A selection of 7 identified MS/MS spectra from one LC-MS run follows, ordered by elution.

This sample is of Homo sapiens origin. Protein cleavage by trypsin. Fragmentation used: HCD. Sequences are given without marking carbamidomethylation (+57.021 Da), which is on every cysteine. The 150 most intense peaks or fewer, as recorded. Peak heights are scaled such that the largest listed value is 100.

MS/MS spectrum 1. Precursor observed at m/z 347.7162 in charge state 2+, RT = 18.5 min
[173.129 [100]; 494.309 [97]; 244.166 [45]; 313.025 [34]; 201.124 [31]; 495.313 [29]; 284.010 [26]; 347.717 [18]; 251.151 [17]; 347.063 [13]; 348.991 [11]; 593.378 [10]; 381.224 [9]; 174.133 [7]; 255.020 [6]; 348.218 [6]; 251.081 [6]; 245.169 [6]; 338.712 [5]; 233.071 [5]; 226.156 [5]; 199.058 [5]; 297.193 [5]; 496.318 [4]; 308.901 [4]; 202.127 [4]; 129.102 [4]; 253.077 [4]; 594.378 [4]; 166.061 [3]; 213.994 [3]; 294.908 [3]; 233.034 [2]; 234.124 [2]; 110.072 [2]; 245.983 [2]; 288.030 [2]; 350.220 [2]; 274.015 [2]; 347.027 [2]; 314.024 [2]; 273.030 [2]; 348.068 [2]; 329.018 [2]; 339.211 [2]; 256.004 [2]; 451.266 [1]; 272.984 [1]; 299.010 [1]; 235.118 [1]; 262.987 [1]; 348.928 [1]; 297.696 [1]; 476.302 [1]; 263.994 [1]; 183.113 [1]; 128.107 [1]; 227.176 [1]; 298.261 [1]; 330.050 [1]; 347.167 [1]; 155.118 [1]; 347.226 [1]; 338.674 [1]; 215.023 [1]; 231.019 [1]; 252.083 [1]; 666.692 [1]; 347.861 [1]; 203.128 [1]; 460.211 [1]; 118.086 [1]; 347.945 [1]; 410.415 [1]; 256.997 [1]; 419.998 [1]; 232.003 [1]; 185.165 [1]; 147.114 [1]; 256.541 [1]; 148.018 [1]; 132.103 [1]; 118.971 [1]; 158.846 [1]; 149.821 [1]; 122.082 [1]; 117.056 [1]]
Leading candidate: TVIHPK - 85%; else something unlisted - 15%
Modified residues: none; Observed mass: 693.418 Da
What each peak is:
- y1, 147.11
- y2, 244.17
- y3, 381.22
- y4, 494.31
- y5, 593.38
- y5²⁺, 297.19
- b2, 201.12
- b4, 451.27
- y1-H2O, 129.10
- y2-H2O, 226.16
- y4-H2O, 476.30
- b2-H2O, 183.11
- a2, 173.13
- prec-H2O²⁺, 338.71
- prec²⁺, 347.72
- int(HP), 235.12
- int(IH), 251.15
- int(VIH), 350.22
- immonium H, 110.07
- a2 iso1, 174.13
- b2 iso1, 202.13
- b2 iso2, 203.13
- y2 iso1, 245.17
- y5²⁺ iso1, 297.70
- prec-H2O²⁺ iso1, 339.21
- y4 iso1, 495.31
- y4 iso2, 496.32
- y5 iso1, 594.38

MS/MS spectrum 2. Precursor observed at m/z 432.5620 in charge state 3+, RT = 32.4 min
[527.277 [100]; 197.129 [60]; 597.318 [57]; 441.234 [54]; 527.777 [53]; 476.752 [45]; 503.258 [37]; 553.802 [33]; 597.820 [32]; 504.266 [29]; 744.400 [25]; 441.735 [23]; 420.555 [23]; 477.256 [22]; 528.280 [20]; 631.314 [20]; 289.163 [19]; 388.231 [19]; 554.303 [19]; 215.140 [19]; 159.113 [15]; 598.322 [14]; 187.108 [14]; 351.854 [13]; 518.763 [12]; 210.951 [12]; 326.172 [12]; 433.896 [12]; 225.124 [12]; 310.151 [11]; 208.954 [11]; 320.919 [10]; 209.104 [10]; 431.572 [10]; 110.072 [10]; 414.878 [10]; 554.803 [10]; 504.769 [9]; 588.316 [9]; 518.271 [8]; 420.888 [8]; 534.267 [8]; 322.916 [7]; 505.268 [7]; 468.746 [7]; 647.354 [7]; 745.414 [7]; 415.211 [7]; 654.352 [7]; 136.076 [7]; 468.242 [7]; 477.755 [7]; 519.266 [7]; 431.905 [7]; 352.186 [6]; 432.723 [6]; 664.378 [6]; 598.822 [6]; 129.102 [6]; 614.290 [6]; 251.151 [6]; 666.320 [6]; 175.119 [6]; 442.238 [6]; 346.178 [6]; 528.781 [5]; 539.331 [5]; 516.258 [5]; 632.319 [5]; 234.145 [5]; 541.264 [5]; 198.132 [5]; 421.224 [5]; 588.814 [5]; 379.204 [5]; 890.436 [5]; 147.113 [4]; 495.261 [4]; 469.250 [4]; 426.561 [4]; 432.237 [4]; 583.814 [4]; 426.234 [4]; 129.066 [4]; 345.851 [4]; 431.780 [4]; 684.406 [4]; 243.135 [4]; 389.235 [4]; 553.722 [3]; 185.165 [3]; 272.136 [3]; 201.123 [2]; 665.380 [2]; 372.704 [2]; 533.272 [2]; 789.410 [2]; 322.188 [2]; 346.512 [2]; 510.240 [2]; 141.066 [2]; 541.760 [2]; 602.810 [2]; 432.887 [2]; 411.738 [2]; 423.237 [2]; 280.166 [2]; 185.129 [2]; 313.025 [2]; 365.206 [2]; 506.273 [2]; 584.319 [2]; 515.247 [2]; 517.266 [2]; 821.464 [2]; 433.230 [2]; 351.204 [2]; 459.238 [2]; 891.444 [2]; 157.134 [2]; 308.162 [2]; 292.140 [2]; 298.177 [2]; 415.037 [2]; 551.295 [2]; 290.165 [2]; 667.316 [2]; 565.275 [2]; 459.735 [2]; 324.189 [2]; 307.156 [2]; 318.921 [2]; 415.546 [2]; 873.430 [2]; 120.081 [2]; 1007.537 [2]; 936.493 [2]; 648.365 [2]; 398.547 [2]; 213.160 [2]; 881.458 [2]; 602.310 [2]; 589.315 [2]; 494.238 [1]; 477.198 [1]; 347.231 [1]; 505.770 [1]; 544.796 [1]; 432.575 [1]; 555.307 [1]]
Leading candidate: Q[Deamidated]LTAHLQDVNR - 99%
Modified residues: deamidation on Q1; Observed mass: 1294.664 Da
What each peak is:
- y1, 175.12
- y2, 289.16
- y3, 388.23
- y4, 503.26
- y5, 631.31
- y6, 744.40
- y6²⁺, 372.70
- y7, 881.46
- y7²⁺, 441.23
- y8²⁺, 476.75
- y9²⁺, 527.28
- y9³⁺, 351.85
- y10²⁺, 583.81
- b2, 243.14
- y2-NH3, 272.14
- y5-NH3, 614.29
- y5-H2O²⁺, 307.16
- y8-NH3²⁺, 468.24
- y9-H2O²⁺, 518.27
- y9-NH3²⁺, 518.76
- b2-H2O, 225.12
- b3-H2O, 326.17
- b5-H2O, 534.27
- b6-H2O, 647.35
- b8-H2O, 890.44
- b9-H2O²⁺, 495.26
- a2, 215.14
- prec-H2O³⁺, 426.56
- int(AH), 209.10
- int(HL), 251.15
- int(TAH-H2O), 292.14
- int(TAH), 310.15
- int(AHL), 322.19
- int(LTAH), 423.24
- int(HLQD), 494.24
- immonium H, 110.07
- y2 iso1, 290.17
- y9³⁺ iso1, 352.19
- y3 iso1, 389.24
- y7²⁺ iso1, 441.74
- y7²⁺ iso2, 442.24
- y8-NH3²⁺ iso1, 468.75
- y8-NH3²⁺ iso2, 469.25
- y8²⁺ iso1, 477.26
- y8²⁺ iso2, 477.76
- y9-NH3²⁺ iso1, 519.27
- y9²⁺ iso1, 527.78
- y9²⁺ iso2, 528.28
- y9²⁺ iso3, 528.78
- y10²⁺ iso1, 584.32
- y5 iso1, 632.32
- b8-H2O iso1, 891.44

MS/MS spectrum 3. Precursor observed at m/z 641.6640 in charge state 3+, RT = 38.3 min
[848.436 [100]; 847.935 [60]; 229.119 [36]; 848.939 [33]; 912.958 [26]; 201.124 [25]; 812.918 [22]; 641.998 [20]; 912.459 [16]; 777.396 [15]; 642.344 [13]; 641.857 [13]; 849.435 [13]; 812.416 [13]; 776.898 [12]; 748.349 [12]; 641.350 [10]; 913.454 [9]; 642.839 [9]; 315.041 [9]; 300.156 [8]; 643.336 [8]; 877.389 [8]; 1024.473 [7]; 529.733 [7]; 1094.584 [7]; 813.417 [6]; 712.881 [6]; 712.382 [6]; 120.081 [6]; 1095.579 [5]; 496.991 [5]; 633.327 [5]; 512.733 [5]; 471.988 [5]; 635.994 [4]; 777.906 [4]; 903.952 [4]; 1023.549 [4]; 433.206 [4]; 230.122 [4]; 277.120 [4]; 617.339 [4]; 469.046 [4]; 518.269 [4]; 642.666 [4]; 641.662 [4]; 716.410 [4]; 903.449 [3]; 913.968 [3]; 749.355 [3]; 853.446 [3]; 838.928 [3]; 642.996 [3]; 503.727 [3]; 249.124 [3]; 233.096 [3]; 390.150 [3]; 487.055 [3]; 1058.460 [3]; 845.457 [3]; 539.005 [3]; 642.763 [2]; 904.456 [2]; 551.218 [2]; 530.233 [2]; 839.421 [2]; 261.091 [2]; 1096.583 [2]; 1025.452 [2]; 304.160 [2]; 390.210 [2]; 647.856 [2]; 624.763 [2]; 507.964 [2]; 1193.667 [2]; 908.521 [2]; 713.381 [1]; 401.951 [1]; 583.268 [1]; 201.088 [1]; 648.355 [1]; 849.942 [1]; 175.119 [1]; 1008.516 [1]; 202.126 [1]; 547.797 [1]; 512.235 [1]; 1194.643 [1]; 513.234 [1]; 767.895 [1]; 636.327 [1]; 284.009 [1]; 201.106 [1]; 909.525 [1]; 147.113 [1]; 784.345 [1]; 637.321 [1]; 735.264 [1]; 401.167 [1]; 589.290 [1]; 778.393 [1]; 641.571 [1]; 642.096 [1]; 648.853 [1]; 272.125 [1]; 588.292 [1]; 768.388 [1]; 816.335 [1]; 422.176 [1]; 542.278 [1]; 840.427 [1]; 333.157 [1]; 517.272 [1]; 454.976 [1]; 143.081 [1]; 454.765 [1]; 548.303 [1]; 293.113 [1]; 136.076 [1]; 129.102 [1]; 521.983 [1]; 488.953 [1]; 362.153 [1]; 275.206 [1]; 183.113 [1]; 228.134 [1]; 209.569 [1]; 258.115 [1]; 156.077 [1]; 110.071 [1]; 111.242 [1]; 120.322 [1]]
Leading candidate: VEAAQ[Deamidated]ETVADYQQTIKK - 99%
Modified residues: deamidation on Q5; Observed mass: 1921.970 Da
What each peak is:
- y1, 147.11
- y2, 275.21
- y7, 908.52
- y7²⁺, 454.77
- y8, 1023.55
- y9, 1094.58
- y9²⁺, 547.80
- y10, 1193.67
- y11²⁺, 647.86
- y12²⁺, 712.38
- y13²⁺, 776.90
- y14²⁺, 812.42
- y15²⁺, 847.94
- y16²⁺, 912.46
- b2, 229.12
- b3, 300.16
- y1-H2O, 129.10
- y13-H2O²⁺, 767.90
- y15-H2O²⁺, 838.93
- y16-H2O²⁺, 903.45
- y16-NH3²⁺, 903.95
- a2, 201.12
- prec-NH3³⁺, 635.99
- prec³⁺, 641.66
- int(EAA), 272.13
- int(EAAQ[Deamidated]), 401.17
- immonium Y, 136.08
- a2 iso1, 202.13
- b2 iso1, 230.12
- y9²⁺ iso1, 548.30
- prec-NH3³⁺ iso1, 636.33
- y11²⁺ iso1, 648.36
- y11²⁺ iso2, 648.85
- y12²⁺ iso1, 712.88
- y12²⁺ iso2, 713.38
- y13²⁺ iso1, 777.40
- y14²⁺ iso1, 812.92
- y14²⁺ iso2, 813.42
- y15²⁺ iso1, 848.44
- y15²⁺ iso2, 848.94
- y15²⁺ iso3, 849.44
- y16-NH3²⁺ iso1, 904.46
- y7 iso1, 909.53
- y16²⁺ iso1, 912.96
- y16²⁺ iso2, 913.45
- y9 iso1, 1095.58
- y9 iso2, 1096.58

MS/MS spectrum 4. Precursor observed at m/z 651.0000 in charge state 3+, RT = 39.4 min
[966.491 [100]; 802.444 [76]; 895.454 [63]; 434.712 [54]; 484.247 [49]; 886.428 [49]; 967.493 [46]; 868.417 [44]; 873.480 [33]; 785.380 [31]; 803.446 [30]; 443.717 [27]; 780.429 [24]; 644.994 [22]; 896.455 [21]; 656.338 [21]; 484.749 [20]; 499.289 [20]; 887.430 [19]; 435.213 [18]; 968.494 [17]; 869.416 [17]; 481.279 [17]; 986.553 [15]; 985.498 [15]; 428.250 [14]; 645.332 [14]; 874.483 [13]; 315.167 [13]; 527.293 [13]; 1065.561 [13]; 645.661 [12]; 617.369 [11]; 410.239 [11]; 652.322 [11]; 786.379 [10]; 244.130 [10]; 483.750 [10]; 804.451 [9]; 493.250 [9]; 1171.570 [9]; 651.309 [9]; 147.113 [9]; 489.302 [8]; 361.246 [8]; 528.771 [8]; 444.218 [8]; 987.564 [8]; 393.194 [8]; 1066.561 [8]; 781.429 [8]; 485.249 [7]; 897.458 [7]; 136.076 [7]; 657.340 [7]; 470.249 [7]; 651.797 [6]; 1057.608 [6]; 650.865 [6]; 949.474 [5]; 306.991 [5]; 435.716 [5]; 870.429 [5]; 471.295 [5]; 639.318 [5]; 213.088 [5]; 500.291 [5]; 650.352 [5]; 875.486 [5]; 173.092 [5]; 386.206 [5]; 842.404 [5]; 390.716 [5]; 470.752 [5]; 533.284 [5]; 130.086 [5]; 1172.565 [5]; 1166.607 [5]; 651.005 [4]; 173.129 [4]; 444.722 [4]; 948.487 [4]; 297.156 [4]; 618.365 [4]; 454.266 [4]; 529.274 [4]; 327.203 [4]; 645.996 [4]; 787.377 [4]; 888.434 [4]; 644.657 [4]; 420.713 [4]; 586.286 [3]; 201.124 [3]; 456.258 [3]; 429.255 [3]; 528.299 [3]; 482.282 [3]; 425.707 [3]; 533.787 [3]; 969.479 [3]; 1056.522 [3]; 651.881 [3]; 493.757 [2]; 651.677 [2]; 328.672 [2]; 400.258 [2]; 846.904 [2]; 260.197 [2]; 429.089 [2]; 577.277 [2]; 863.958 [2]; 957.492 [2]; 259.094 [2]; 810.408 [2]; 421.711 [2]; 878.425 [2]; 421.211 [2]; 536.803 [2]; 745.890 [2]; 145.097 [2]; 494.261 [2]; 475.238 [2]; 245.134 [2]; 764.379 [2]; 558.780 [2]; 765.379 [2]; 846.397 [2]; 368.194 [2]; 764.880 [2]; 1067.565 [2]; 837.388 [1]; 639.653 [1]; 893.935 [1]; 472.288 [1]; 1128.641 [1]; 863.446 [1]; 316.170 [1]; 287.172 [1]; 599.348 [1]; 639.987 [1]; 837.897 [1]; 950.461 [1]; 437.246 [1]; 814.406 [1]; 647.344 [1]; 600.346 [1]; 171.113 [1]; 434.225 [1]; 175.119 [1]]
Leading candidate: RVEAAQ[Deamidated]ETVADYQQTIK - 99%
Modified residues: deamidation on Q6; Observed mass: 1949.978 Da
What each peak is:
- y1, 147.11
- y2, 260.20
- y3, 361.25
- y4, 489.30
- y5, 617.37
- y6, 780.43
- y6²⁺, 390.72
- y7, 895.45
- y8, 966.49
- y8²⁺, 483.75
- y9, 1065.56
- y9²⁺, 533.28
- y10, 1166.61
- b4, 456.26
- b5, 527.29
- b6, 656.34
- b6²⁺, 328.67
- b7, 785.38
- b7²⁺, 393.19
- b8, 886.43
- b8²⁺, 443.72
- b9, 985.50
- b9²⁺, 493.25
- b10²⁺, 528.77
- b11, 1171.57
- b11²⁺, 586.29
- b15²⁺, 846.40
- y1-NH3, 130.09
- y4-H2O, 471.30
- y5-H2O, 599.35
- y7-NH3, 878.43
- y8-H2O, 948.49
- y8-NH3²⁺, 475.24
- b3-NH3, 368.19
- b8-H2O, 868.42
- b8-H2O²⁺, 434.71
- b9-H2O²⁺, 484.25
- b11-H2O²⁺, 577.28
- b15-H2O²⁺, 837.39
- b16-H2O²⁺, 893.94
- prec-H2O³⁺, 644.99
- int(VA), 171.11
- int(TV-CO), 173.13
- int(TV), 201.12
- int(Q[Deamidated]E), 259.09
- immonium Y, 136.08
- b8-H2O²⁺ iso1, 435.21
- b8-H2O²⁺ iso2, 435.72
- b8²⁺ iso1, 444.22
- b8²⁺ iso2, 444.72
- b9-H2O²⁺ iso1, 484.75
- b9-H2O²⁺ iso2, 485.25
- b5 iso1, 528.30
- b10²⁺ iso1, 529.27
- y9²⁺ iso1, 533.79
- prec-H2O³⁺ iso1, 645.33
- prec-H2O³⁺ iso2, 645.66
- prec-H2O³⁺ iso3, 646.00
- b6 iso1, 657.34
- y6 iso1, 781.43
- b7 iso1, 786.38
- b7 iso2, 787.38
- b15²⁺ iso1, 846.90
- b8-H2O iso1, 869.42
- b8 iso1, 887.43
- b8 iso2, 888.43
- y7 iso1, 896.46
- y7 iso2, 897.46
- y8 iso1, 967.49
- y8 iso2, 968.49
- y9 iso1, 1066.56
- y9 iso2, 1067.57
- b11 iso1, 1172.57

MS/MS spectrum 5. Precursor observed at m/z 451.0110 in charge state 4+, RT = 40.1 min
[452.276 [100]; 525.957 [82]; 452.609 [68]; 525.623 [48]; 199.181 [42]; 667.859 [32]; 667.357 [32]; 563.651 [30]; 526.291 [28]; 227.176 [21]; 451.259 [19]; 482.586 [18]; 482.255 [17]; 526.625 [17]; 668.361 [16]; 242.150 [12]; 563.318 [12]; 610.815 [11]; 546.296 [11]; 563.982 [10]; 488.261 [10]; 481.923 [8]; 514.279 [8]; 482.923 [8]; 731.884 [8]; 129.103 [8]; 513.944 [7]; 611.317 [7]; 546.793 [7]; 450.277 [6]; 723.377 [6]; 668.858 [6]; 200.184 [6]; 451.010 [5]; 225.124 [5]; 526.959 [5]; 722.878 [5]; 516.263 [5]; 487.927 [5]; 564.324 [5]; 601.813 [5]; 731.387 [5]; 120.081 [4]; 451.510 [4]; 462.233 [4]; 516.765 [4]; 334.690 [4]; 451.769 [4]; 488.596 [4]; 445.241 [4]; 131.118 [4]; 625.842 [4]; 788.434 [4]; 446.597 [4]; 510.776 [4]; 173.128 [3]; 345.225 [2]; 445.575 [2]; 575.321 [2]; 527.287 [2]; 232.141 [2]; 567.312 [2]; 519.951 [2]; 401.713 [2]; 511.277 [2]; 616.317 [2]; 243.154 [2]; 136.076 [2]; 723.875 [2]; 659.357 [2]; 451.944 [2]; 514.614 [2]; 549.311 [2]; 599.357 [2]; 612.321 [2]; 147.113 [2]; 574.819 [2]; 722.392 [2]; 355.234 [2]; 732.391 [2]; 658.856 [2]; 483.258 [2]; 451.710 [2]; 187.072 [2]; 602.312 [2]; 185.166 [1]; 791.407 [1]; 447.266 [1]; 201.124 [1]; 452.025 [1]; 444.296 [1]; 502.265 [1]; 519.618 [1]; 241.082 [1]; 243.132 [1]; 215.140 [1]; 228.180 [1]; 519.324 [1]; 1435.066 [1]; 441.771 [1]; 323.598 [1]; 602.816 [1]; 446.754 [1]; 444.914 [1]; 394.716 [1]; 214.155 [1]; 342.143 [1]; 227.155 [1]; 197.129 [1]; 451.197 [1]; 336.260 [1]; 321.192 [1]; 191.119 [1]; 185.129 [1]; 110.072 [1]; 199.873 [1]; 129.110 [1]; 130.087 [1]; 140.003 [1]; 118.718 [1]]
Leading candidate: LLLQLEATKNSKGGSGGK - 99%
Modified residues: none; Observed mass: 1800.015 Da
What each peak is:
- y1, 147.11
- y6, 462.23
- y9, 791.41
- y11²⁺, 510.78
- y12²⁺, 546.30
- y13²⁺, 610.82
- y14²⁺, 667.36
- y14³⁺, 445.24
- y15²⁺, 731.39
- y15³⁺, 487.93
- y16³⁺, 525.62
- y17³⁺, 563.32
- b2, 227.18
- b12³⁺, 447.27
- y1-H2O, 129.10
- y1-NH3, 130.09
- y11-NH3²⁺, 502.27
- y13-H2O²⁺, 601.81
- y15-NH3²⁺, 722.88
- a2, 199.18
- prec-NH3⁴⁺, 446.75
- prec⁴⁺, 451.01
- int(LLQ), 355.23
- a2 iso1, 200.18
- b2 iso1, 228.18
- y14³⁺ iso1, 445.58
- y11²⁺ iso1, 511.28
- y16³⁺ iso1, 525.96
- y16³⁺ iso2, 526.29
- y16³⁺ iso3, 526.63
- y12²⁺ iso1, 546.79
- y13-H2O²⁺ iso1, 602.31
- y13-H2O²⁺ iso2, 602.82
- y13²⁺ iso1, 611.32
- y14²⁺ iso1, 667.86
- y14²⁺ iso2, 668.36
- y14²⁺ iso3, 668.86
- y15-NH3²⁺ iso1, 723.38
- y15-NH3²⁺ iso2, 723.88
- y15²⁺ iso1, 731.88
- y15²⁺ iso2, 732.39

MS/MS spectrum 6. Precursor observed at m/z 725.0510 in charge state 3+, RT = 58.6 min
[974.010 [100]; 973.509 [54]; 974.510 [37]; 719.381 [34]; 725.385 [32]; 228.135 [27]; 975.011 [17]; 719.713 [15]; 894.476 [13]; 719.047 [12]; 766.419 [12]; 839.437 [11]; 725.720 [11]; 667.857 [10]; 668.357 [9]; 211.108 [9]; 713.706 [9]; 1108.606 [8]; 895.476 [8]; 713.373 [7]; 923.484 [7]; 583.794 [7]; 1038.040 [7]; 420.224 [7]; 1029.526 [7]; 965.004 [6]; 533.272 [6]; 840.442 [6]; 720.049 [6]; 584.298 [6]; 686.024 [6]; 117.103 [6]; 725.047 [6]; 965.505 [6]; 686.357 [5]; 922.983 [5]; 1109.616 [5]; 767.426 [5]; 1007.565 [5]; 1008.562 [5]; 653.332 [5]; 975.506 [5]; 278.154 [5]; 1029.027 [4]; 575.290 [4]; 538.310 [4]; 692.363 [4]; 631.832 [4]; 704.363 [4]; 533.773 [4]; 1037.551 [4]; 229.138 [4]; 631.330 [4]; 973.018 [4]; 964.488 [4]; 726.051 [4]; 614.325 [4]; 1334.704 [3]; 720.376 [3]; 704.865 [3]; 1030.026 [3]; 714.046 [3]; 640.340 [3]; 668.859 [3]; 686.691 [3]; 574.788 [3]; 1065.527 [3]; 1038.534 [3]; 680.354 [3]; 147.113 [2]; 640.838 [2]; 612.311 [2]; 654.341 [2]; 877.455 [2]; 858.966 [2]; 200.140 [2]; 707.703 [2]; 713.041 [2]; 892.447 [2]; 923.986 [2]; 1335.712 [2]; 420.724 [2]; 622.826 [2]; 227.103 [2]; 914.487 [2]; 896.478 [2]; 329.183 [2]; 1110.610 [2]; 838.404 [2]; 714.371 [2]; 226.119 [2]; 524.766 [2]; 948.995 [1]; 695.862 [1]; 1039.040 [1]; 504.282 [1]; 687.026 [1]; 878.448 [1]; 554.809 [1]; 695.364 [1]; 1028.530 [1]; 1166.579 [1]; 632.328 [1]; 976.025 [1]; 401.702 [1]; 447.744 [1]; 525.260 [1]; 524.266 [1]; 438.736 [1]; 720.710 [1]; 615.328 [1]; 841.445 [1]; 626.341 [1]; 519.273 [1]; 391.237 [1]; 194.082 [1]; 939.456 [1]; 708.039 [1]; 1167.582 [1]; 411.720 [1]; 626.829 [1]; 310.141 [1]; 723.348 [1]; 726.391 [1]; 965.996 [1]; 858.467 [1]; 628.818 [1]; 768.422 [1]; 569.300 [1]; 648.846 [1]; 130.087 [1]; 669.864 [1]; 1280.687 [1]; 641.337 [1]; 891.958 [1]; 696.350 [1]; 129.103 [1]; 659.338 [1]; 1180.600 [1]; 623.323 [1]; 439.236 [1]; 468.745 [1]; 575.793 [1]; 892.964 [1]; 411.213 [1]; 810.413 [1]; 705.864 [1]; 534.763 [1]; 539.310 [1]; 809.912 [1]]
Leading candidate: VQTERPQPQ[Deamidated]TLQLDFLMK - 99%
Modified residues: deamidation on Q9; Observed mass: 2172.131 Da
What each peak is:
- y1, 147.11
- y2, 278.15
- y3, 391.24
- y4, 538.31
- y5, 653.33
- y6, 766.42
- y7, 894.48
- y7²⁺, 447.74
- y8, 1007.57
- y8²⁺, 504.28
- y9, 1108.61
- y9²⁺, 554.81
- y11, 1334.70
- y11²⁺, 667.86
- y14²⁺, 858.47
- y15²⁺, 922.98
- y16²⁺, 973.51
- y17²⁺, 1037.55
- b2, 228.14
- b3, 329.18
- b5, 614.33
- b7, 839.44
- b7²⁺, 420.22
- b8²⁺, 468.75
- b9, 1065.53
- b9²⁺, 533.27
- b10, 1166.58
- b10²⁺, 583.79
- b11²⁺, 640.34
- b12²⁺, 704.36
- b15²⁺, 891.96
- y1-H2O, 129.10
- y1-NH3, 130.09
- y7-NH3, 877.46
- y7-H2O²⁺, 438.74
- y11-NH3²⁺, 659.34
- y16-NH3²⁺, 965.00
- y17-H2O²⁺, 1028.53
- y17-NH3²⁺, 1029.03
- b2-NH3, 211.11
- b7-H2O²⁺, 411.21
- b9-H2O²⁺, 524.27
- b10-H2O²⁺, 574.79
- b11-H2O²⁺, 631.33
- b11-NH3²⁺, 631.83
- b12-H2O²⁺, 695.36
- b12-NH3²⁺, 695.86
- b14-NH3²⁺, 809.91
- a2, 200.14
- prec-H2O³⁺, 719.05
- prec-NH3³⁺, 719.38
- prec³⁺, 725.05
- int(PQ), 226.12
- int(PQ[Deamidated]), 227.10
- b2 iso1, 229.14
- b7²⁺ iso1, 420.72
- y7-H2O²⁺ iso1, 439.24
- b9²⁺ iso1, 533.77
- y4 iso1, 539.31
- b10²⁺ iso1, 584.30
- b5 iso1, 615.33
- b11-NH3²⁺ iso1, 632.33
- b11²⁺ iso1, 640.84
- b11²⁺ iso2, 641.34
- y5 iso1, 654.34
- y11²⁺ iso1, 668.36
- y11²⁺ iso2, 668.86
- b12²⁺ iso1, 704.87
- prec-NH3³⁺ iso1, 719.71
- prec-NH3³⁺ iso2, 720.05
- y6 iso1, 767.43
- b14-NH3²⁺ iso1, 810.41
- b7 iso1, 840.44
- b7 iso2, 841.45
- y7 iso1, 895.48
- y7 iso2, 896.48
- y15²⁺ iso1, 923.48
- y15²⁺ iso2, 923.99
- y16-NH3²⁺ iso1, 965.51
- y16²⁺ iso1, 974.01
- y16²⁺ iso2, 974.51
- y16²⁺ iso3, 975.01
- y8 iso1, 1008.56
- y17-NH3²⁺ iso1, 1029.53
- y17-NH3²⁺ iso2, 1030.03
- y9 iso1, 1109.62
- y9 iso2, 1110.61
- b10 iso1, 1167.58
- y11 iso1, 1335.71

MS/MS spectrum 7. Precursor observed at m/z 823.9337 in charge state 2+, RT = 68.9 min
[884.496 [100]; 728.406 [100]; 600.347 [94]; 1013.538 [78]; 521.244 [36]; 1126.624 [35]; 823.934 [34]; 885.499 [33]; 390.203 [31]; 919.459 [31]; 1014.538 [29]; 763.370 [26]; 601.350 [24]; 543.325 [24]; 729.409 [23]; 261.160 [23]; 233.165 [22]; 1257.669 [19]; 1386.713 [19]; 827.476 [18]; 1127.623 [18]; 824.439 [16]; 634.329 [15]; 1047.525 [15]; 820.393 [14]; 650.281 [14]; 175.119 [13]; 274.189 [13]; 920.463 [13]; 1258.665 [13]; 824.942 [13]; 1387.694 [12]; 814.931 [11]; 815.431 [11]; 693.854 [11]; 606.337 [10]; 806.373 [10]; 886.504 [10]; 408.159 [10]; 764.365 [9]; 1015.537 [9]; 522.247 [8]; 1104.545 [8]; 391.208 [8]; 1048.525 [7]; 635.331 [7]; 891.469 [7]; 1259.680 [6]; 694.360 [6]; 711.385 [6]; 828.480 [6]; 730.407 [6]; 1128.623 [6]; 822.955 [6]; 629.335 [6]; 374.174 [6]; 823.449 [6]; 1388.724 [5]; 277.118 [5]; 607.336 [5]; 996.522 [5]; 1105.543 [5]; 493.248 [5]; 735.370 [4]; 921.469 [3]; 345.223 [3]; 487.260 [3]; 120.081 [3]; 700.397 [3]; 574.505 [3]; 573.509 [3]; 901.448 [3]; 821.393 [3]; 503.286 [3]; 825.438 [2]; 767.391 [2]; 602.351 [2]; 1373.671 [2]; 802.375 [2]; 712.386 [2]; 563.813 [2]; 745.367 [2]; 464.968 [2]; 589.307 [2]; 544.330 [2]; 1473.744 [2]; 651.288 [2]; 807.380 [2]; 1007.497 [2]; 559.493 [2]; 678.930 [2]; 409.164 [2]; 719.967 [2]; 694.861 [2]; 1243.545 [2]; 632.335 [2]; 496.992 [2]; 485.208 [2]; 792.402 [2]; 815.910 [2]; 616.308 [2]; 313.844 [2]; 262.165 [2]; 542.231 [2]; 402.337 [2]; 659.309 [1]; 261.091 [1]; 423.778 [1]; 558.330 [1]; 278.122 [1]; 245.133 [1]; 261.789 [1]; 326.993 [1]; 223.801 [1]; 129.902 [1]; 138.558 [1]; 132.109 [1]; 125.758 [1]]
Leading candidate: IFEMLEGVQGPTAVR - 99%
Modified residues: none; Observed mass: 1645.853 Da
What each peak is:
- y1, 175.12
- y2, 274.19
- y3, 345.22
- y5, 543.33
- y6, 600.35
- y7, 728.41
- y8, 827.48
- y9, 884.50
- y10, 1013.54
- y11, 1126.62
- y11²⁺, 563.81
- y12, 1257.67
- y12²⁺, 629.34
- y13, 1386.71
- y13²⁺, 693.85
- y14²⁺, 767.39
- b2, 261.16
- b3, 390.20
- b4, 521.24
- b5, 634.33
- b6, 763.37
- b7, 820.39
- b8, 919.46
- b9, 1047.53
- b10, 1104.55
- b13, 1373.67
- y7-NH3, 711.39
- b7-H2O, 802.38
- b8-H2O, 901.45
- a2, 233.17
- a4, 493.25
- a5, 606.34
- a7, 792.40
- a8, 891.47
- prec-H2O²⁺, 814.93
- prec²⁺, 823.93
- int(ML), 245.13
- int(EM), 261.09
- int(FE), 277.12
- int(EML), 374.17
- int(FEM), 408.16
- immonium F, 120.08
- b2 iso1, 262.17
- int(FE) iso1, 278.12
- b3 iso1, 391.21
- int(FEM) iso1, 409.16
- b4 iso1, 522.25
- y5 iso1, 544.33
- y6 iso1, 601.35
- y6 iso2, 602.35
- a5 iso1, 607.34
- b5 iso1, 635.33
- y13²⁺ iso1, 694.36
- y13²⁺ iso2, 694.86
- y7-NH3 iso1, 712.39
- y7 iso1, 729.41
- y7 iso2, 730.41
- prec-H2O²⁺ iso1, 815.43
- b7 iso1, 821.39
- prec²⁺ iso1, 824.44
- prec²⁺ iso2, 824.94
- prec²⁺ iso3, 825.44
- y8 iso1, 828.48
- y9 iso1, 885.50
- y9 iso2, 886.50
- b8 iso1, 920.46
- b8 iso2, 921.47
- y10 iso1, 1014.54
- y10 iso2, 1015.54
- b9 iso1, 1048.53
- b10 iso1, 1105.54
- y11 iso1, 1127.62
- y11 iso2, 1128.62
- y12 iso1, 1258.67